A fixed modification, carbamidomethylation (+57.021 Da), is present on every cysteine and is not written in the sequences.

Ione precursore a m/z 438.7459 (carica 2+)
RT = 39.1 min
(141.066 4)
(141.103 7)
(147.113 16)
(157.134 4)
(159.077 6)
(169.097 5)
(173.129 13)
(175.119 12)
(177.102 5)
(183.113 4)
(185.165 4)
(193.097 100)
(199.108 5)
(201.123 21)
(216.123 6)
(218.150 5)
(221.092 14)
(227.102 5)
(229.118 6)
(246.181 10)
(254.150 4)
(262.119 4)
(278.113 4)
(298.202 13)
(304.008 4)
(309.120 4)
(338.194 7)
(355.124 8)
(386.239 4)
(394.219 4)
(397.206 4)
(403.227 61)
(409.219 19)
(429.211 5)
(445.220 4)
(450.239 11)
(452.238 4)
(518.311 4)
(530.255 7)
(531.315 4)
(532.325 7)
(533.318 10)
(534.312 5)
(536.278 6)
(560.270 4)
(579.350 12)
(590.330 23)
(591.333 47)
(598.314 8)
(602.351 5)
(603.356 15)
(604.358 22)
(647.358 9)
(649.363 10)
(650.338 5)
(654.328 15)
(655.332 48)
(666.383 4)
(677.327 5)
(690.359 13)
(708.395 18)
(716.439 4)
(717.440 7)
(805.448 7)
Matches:
- APESFVVK, 99%
Modified residues: none; Precursor mass error: +2.3 ppm; Bond coverage: 5 of 7; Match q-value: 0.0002; From protein: ATP-dependent RNA helicase DDX1 (DDX1, Q0IIK5); Precursor neutral mass: 875.477 Da
Peak assignments:
(141.066 4) unassigned
(141.103 7) a2+
(147.113 16) y1+
(157.134 4) unassigned
(159.077 6) unassigned
(169.097 5) b2+
(173.129 13) unassigned
(175.119 12) unassigned
(177.102 5) unassigned
(183.113 4) unassigned
(185.165 4) unassigned
(193.097 100) unassigned
(199.108 5) unassigned
(201.123 21) unassigned
(216.123 6) unassigned
(218.150 5) unassigned
(221.092 14) unassigned
(227.102 5) unassigned
(229.118 6) unassigned
(246.181 10) y2+
(254.150 4) unassigned
(262.119 4) unassigned
(278.113 4) unassigned
(298.202 13) unassigned
(304.008 4) unassigned
(309.120 4) unassigned
(338.194 7) unassigned
(355.124 8) unassigned
(386.239 4) unassigned
(394.219 4) y7-H2O++
(397.206 4) unassigned
(403.227 61) y7++
(409.219 19) unassigned
(429.211 5) unassigned
(445.220 4) unassigned
(450.239 11) unassigned
(452.238 4) unassigned
(518.311 4) unassigned
(530.255 7) unassigned
(531.315 4) unassigned
(532.325 7) unassigned
(533.318 10) unassigned
(534.312 5) unassigned
(536.278 6) unassigned
(560.270 4) unassigned
(579.350 12) y5+
(590.330 23) unassigned
(591.333 47) unassigned
(598.314 8) unassigned
(602.351 5) unassigned
(603.356 15) unassigned
(604.358 22) unassigned
(647.358 9) unassigned
(649.363 10) unassigned
(650.338 5) unassigned
(654.328 15) unassigned
(655.332 48) unassigned
(666.383 4) unassigned
(677.327 5) unassigned
(690.359 13) unassigned
(708.395 18) y6+
(716.439 4) unassigned
(717.440 7) unassigned
(805.448 7) y7+

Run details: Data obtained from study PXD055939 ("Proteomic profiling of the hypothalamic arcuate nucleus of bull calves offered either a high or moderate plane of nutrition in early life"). The sample comes from Bos taurus. Conditions of this sample: material: hypothalamic arcuate nucleus. The protease used was trypsin. Measured on Q Exactive HF (HCD).